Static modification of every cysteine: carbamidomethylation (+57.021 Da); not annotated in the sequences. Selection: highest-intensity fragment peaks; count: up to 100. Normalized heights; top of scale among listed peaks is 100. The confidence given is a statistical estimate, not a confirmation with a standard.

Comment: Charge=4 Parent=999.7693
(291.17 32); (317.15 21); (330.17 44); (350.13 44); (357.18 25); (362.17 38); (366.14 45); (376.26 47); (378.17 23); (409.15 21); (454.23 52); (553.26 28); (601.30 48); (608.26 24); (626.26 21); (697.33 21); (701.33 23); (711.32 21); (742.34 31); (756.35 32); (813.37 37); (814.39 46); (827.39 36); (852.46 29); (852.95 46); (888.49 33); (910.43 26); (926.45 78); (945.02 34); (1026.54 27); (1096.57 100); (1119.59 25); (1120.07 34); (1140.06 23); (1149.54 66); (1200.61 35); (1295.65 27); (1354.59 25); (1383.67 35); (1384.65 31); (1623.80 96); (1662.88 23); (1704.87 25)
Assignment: no peptide assigned

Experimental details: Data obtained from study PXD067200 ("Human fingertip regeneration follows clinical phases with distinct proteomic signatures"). This one is from Homo sapiens. Sample conditions: material: wound fluid; clinical group: fingertip amputation wound; treatment: silicone finger cap. The protease used was trypsin. Instrument: Q Exactive HF.